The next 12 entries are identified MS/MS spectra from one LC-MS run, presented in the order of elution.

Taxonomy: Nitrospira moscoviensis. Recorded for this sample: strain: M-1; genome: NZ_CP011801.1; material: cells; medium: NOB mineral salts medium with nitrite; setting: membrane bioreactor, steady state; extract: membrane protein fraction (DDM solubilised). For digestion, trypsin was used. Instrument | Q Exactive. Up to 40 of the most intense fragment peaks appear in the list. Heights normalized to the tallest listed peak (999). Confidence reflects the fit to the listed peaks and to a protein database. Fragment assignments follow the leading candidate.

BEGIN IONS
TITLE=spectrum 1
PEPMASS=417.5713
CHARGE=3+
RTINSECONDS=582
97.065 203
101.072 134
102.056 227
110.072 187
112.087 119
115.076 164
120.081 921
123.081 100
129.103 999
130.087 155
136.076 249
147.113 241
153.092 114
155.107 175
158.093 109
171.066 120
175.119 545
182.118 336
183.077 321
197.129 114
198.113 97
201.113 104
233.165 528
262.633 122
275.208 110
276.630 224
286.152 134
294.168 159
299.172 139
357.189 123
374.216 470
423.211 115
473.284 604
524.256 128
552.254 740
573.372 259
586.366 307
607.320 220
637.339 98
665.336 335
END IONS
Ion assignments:
| m/z | ion |
|---|---|
| 101.072 | Q immonium |
| 102.056 | E immonium |
| 110.072 | H immonium |
| 112.087 | R-NH3 immonium |
| 158.093 | y1-NH3+ |
| 175.119 | y1+ |
| 276.630 | b4++ |
| 286.152 | y2-NH3+ |
| 294.168 | b2+ |
| 299.172 | int(VAQ) |
| 357.189 | y3-NH3+ |
| 374.216 | y3+ |
| 423.211 | b3+ |
| 473.284 | y4+ |
| 524.256 | a4+ |
| 552.254 | b4+ |
| 586.366 | y5+ |
| 637.339 | a5+ |
| 665.336 | b5+ |
Sequences that fit:
1. RHEEILVAQR	0.99
Molecular formula: C53H91N19O16 | Precursor mass error: +2.4 ppm | Share of listed intensity explained: 46% | Bond coverage: 7 of 9 | Protein match: Uncharacterized protein (NITMOv2_3123, A0A0K2GFZ0) | Species: Nitrospira moscoviensis

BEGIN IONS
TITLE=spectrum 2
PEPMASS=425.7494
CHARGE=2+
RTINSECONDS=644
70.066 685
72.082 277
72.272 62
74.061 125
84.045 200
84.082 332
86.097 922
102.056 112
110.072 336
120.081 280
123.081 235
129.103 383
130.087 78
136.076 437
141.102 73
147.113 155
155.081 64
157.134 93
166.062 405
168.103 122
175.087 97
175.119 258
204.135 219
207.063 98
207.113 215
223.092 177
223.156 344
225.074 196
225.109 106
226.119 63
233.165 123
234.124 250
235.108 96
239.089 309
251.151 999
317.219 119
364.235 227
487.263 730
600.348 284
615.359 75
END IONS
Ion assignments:
| m/z | ion |
|---|---|
| 70.066 | P immonium |
| 86.097 | L/I immonium |
| 110.072 | H immonium |
| 155.081 | int(PG) |
| 175.119 | y1+ |
| 223.156 | a2+ |
| 226.119 | int(PGA) |
| 251.151 | b2+ |
| 364.235 | b3+ |
| 487.263 | y5+ |
| 600.348 | y6+ |
Sequences that fit:
1. IHLPGASR	0.90
Molecular formula: C37H63N13O10 | Precursor mass error: +2.5 ppm | Share of listed intensity explained: 47% | Bond coverage: 3 of 7 | Protein match: Holliday junction branch migration complex subunit RuvA (ruvA, A0A0K2G854) | Species: Nitrospira moscoviensis

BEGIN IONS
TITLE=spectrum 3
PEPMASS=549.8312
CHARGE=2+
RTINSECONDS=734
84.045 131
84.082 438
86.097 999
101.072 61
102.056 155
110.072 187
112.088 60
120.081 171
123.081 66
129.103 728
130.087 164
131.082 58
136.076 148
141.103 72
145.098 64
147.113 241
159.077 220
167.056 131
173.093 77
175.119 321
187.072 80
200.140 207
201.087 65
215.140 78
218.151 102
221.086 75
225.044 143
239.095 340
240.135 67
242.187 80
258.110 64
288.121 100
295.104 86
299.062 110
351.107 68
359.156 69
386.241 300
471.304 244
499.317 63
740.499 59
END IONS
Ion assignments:
| m/z | ion |
|---|---|
| 84.045 | E-H2O immonium |
| 84.082 | K-NH3 immonium |
| 86.097 | L/I immonium |
| 102.056 | E immonium |
| 129.103 | y1-H2O+ |
| 130.087 | y1-NH3+ |
| 131.082 | a2+ |
| 147.113 | y1+ |
| 159.077 | b2+ |
| 200.140 | y2-H2O+ |
| 218.151 | y2+ |
| 240.135 | int(PAA) |
| 258.110 | int(GEA) |
| 288.121 | b3+ |
| 359.156 | b4+ |
| 386.241 | y4+ |
| 740.499 | y7+ |
Sequences that fit:
1. TGEALKIPAAK	0.99
Molecular formula: C49H87N13O15 | Precursor mass error: +3.1 ppm | Share of listed intensity explained: 60% | Bond coverage: 6 of 10 | Protein match: HU, DNA-binding transcriptional regulator, beta subunit (hupB, A0A0K2G735) | Species: Nitrospira moscoviensis

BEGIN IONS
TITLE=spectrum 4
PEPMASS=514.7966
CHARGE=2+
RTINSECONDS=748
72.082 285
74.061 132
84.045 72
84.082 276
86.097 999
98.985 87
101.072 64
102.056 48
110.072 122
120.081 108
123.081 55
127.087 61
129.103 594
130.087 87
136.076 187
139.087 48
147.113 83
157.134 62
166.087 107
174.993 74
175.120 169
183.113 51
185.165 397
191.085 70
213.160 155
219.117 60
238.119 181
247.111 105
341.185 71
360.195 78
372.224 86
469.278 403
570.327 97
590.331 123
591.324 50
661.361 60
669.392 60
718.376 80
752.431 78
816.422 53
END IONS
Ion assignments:
| m/z | ion |
|---|---|
| 72.082 | V immonium |
| 74.061 | T immonium |
| 84.045 | Q-NH3 immonium |
| 84.082 | K-NH3 immonium |
| 86.097 | L/I immonium |
| 101.072 | Q immonium |
| 129.103 | y1-H2O+ |
| 130.087 | y1-NH3+ |
| 147.113 | y1+ |
| 185.165 | a2+ |
| 213.160 | b2+ |
| 219.117 | int(VM[+15.9949]-CO) |
| 247.111 | int(VM[+15.9949]) |
| 360.195 | b3+ |
| 372.224 | y3+ |
| 469.278 | y4+ |
| 570.327 | y5+ |
| 669.392 | y6+ |
| 752.431 | y7-CH4SO+ |
| 816.422 | y7+ |
Sequences that fit:
1. IVM[+15.9949]VTPPQK	0.99
Molecular formula: C46H81N11O13S | Precursor mass error: +4.9 ppm | Share of listed intensity explained: 70% | Bond coverage: 6 of 8 | Protein match: Histidinol dehydrogenase (hisD, A0A0K2G8J1) | Species: Nitrospira moscoviensis

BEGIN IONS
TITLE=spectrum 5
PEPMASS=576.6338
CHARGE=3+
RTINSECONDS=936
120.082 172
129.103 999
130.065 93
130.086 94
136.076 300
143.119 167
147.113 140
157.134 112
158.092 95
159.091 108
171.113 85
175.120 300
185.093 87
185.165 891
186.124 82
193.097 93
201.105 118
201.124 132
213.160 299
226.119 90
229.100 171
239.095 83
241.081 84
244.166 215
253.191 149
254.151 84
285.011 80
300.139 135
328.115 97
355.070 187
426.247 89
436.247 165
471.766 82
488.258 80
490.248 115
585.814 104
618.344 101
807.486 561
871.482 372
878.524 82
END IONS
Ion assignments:
| m/z | ion |
|---|---|
| 158.092 | y1-NH3+ |
| 175.120 | y1+ |
| 185.165 | a2+ |
| 213.160 | b2+ |
| 226.119 | int(APG) |
| 254.151 | int(PGV) |
| 300.139 | int(PMA) |
| 426.247 | y4-CH4SO+ |
| 436.247 | y8++ |
| 471.766 | y9++ |
| 490.248 | y4+ |
| 585.814 | y11++ |
| 618.344 | y5+ |
| 807.486 | y8-CH4SO+ |
| 871.482 | y8+ |
| 878.524 | y9-CH4SO+ |
Sequences that fit:
1. LVEESPMAPGVKPM[+15.9949]AR	0.90
Molecular formula: C74H126N20O23S2 | Precursor mass error: +2.9 ppm | Share of listed intensity explained: 48% | Bond coverage: 7 of 15 | Protein match: Uncharacterized protein (NITMOv2_1004, A0A0K2G8Z6) | Species: Nitrospira moscoviensis

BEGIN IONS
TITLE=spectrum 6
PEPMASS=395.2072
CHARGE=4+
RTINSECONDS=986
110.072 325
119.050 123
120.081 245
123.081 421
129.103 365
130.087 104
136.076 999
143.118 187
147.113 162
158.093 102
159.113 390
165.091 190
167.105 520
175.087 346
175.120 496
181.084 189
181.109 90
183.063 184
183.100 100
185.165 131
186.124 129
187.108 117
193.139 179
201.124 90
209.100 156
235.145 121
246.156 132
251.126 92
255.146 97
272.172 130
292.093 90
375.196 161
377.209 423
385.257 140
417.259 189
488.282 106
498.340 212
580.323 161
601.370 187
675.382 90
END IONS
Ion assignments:
| m/z | ion |
|---|---|
| 110.072 | H immonium |
| 136.076 | Y immonium |
| 158.093 | y1-NH3+ |
| 175.120 | y1+ |
| 235.145 | a2+ |
| 417.259 | y3+ |
| 580.323 | y4+ |
Sequences that fit:
1. YVAHADLDLYKNR	0.90
Molecular formula: C71H108N20O21 | Precursor mass error: -0.1 ppm | Share of listed intensity explained: 28% | Bond coverage: 3 of 12 | Protein match: Outer membrane protein (NITMOv2_2533, A0A0K2GDC3) | Species: Nitrospira moscoviensis

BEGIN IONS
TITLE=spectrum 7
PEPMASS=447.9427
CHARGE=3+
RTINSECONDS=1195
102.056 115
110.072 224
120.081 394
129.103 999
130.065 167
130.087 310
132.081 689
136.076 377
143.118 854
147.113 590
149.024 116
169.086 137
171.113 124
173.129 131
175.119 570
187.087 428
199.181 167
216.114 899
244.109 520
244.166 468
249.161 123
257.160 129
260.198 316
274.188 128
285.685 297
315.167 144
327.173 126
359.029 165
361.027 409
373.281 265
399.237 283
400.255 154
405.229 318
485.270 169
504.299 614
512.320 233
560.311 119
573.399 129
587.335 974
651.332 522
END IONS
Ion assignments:
| m/z | ion |
|---|---|
| 102.056 | E immonium |
| 129.103 | y1-H2O+ |
| 130.087 | y1-NH3+ |
| 143.118 | a2+ |
| 147.113 | y1+ |
| 171.113 | b2+ |
| 260.198 | y2+ |
| 373.281 | y3+ |
| 485.270 | b5+ |
| 573.399 | y5+ |
Sequences that fit:
1. GIKEGIGNSILIK	0.99
Molecular formula: C60H108N16O18 | Precursor mass error: +2.6 ppm | Share of listed intensity explained: 28% | Bond coverage: 6 of 12 | Protein match: Enolase (eno, A0A0K2GFS9) | Species: Nitrospira moscoviensis

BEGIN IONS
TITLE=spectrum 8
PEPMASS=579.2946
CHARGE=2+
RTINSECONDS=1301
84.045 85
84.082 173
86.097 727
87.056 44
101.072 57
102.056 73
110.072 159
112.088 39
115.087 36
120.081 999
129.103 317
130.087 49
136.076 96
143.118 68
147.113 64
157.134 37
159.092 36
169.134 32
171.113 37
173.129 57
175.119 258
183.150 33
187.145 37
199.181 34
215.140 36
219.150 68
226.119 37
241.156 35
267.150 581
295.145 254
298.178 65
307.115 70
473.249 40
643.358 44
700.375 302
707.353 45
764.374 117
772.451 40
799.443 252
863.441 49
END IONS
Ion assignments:
| m/z | ion |
|---|---|
| 86.097 | L/I immonium |
| 87.056 | N immonium |
| 112.088 | R-NH3 immonium |
| 120.081 | F immonium |
| 143.118 | int(GI-CO) |
| 171.113 | int(GI) |
| 175.119 | y1+ |
| 267.150 | a2+ |
| 295.145 | b2+ |
| 473.249 | y4-CH4SO+ |
| 643.358 | y6-CH4SO+ |
| 700.375 | y7-CH4SO+ |
| 707.353 | y6+ |
| 764.374 | y7+ |
| 799.443 | y8-CH4SO+ |
| 863.441 | y8+ |
Sequences that fit:
1. FFVGGINTM[+15.9949]R	0.90
Molecular formula: C52H80N14O14S | Precursor mass error: +4.1 ppm | Share of listed intensity explained: 69% | Bond coverage: 4 of 9 | Protein match: Outer membrane protein assembly factor BamA (NITMOv2_3540, A0A0K2GH52) | Species: Nitrospira moscoviensis

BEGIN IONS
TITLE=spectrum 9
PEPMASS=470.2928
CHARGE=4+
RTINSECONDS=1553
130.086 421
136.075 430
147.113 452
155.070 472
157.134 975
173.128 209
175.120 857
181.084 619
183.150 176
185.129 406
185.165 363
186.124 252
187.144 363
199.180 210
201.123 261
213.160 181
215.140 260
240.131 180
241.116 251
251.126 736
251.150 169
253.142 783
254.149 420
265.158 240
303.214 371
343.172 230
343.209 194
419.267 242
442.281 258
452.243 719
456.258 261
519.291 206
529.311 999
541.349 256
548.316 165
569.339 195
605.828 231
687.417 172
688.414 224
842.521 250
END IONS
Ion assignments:
| m/z | ion |
|---|---|
| 157.134 | a2+ |
| 175.120 | y1+ |
| 185.129 | b2+ |
| 265.158 | y4++ |
| 303.214 | y2+ |
| 529.311 | y4+ |
| 569.339 | b11++ |
| 842.521 | y7+ |
Sequences that fit:
1. LALSVKPDLVTLVPEKR	0.90
Molecular formula: C86H152N22O24 | Precursor mass error: +3.8 ppm | Share of listed intensity explained: 29% | Bond coverage: 6 of 16 | Protein match: Pyridoxine 5'-phosphate synthase (pdxJ, A0A0K2GIY9) | Species: Nitrospira moscoviensis

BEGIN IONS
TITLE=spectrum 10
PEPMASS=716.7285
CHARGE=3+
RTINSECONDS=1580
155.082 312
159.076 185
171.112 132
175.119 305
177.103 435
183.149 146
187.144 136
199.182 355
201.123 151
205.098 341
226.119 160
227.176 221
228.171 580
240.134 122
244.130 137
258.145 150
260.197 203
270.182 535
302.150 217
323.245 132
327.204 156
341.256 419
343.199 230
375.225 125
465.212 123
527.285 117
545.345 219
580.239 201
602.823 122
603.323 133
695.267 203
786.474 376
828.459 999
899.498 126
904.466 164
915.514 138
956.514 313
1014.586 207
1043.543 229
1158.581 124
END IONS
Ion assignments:
| m/z | ion |
|---|---|
| 228.171 | b2+ |
| 260.197 | y2+ |
| 302.150 | int(PGF) |
| 323.245 | b3-H2O+ |
| 327.204 | int(PTK) |
| 341.256 | b3+ |
| 465.212 | int(PGFY) |
| 527.285 | int(PTKAE) |
| 580.239 | int(PGFYD) |
| 695.267 | int(PGFYDD) |
| 786.474 | y7+ |
| 904.466 | y16++ |
| 915.514 | y8+ |
| 1014.586 | y9+ |
Sequences that fit:
1. VKIPGFYDDVVEPTKAEIK	0.90
Molecular formula: C100H158N22O30 | Precursor mass error: +5.7 ppm | Share of listed intensity explained: 33% | Bond coverage: 6 of 18 | Protein match: Putative Peptidase M20 (NITMOv2_4593, A0A0K2GJ51) | Species: Nitrospira moscoviensis

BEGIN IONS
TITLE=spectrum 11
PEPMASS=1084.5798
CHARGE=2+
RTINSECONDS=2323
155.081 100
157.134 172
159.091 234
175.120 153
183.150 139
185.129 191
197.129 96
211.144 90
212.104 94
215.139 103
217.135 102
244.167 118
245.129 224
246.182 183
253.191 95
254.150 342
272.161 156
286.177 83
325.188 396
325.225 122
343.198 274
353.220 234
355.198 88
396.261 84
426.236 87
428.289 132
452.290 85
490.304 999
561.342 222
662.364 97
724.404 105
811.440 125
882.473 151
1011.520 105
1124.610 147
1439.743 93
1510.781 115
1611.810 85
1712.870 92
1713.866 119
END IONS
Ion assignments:
| m/z | ion |
|---|---|
| 157.134 | a2+ |
| 185.129 | b2+ |
| 197.129 | int(LT-H2O) |
| 215.139 | int(LT) |
| 217.135 | int(PF-CO) |
| 245.129 | int(PF) |
| 246.182 | y2+ |
| 254.150 | int(LTG-H2O) |
| 272.161 | int(LTG) |
| 286.177 | b3+ |
| 325.188 | b4-H2O+ |
| 343.198 | b4+ |
| 490.304 | y4+ |
| 561.342 | y5+ |
| 724.404 | y6+ |
| 811.440 | y7+ |
| 882.473 | y8+ |
| 1011.520 | y9+ |
| 1124.610 | y10+ |
| 1439.743 | y13+ |
| 1510.781 | y14+ |
| 1712.870 | y16+ |
| 1713.866 | y16+ isotope |
Sequences that fit:
1. ALTGITTASDILEASYAPFVK	0.99
Molecular formula: C99H158N22O32 | Precursor mass error: +1.8 ppm | Share of listed intensity explained: 69% | Bond coverage: 14 of 20 | Protein match: Putative TonB-dependent receptor (NITMOv2_0566, A0A0K2G8T2) | Species: Nitrospira moscoviensis

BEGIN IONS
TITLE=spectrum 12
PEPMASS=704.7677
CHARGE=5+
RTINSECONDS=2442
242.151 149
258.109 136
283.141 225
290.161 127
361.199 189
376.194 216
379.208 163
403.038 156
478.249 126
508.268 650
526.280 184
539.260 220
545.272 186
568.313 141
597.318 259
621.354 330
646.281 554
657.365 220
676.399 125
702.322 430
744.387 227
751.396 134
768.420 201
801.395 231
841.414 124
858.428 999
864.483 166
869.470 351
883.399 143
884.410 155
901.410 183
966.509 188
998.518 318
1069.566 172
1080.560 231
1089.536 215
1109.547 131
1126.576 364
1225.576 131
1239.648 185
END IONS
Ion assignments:
| m/z | ion |
|---|---|
| 242.151 | int(QL) |
| 258.109 | int(QE) |
| 283.141 | int(PAN) |
| 290.161 | b3-H2O+ |
| 361.199 | y2+ |
| 379.208 | b4+ |
| 478.249 | b9++ |
| 508.268 | y3+ |
| 526.280 | b5+ |
| 568.313 | int(PGTIAQ) |
| 597.318 | b6+ |
| 621.354 | y4+ |
| 744.387 | b7+ |
| 751.396 | y5-NH3+ |
| 768.420 | y5+ |
| 841.414 | b8-NH3+ |
| 858.428 | b8+ |
| 869.470 | y6+ |
| 998.518 | y7+ |
| 1109.547 | y8-NH3+ |
| 1126.576 | y8+ |
| 1239.648 | y9+ |
Sequences that fit:
1. GLHAFAFNPIPANFTDPGTIAQLQETFIFWR	0.90
Molecular formula: C168H239N41O43 | Precursor mass error: +7.0 ppm | Share of listed intensity explained: 59% | Bond coverage: 14 of 30 | Protein match: Putative monohem cytochrome c (NITMOv2_3641, A0A0K2GGE8) | Species: Nitrospira moscoviensis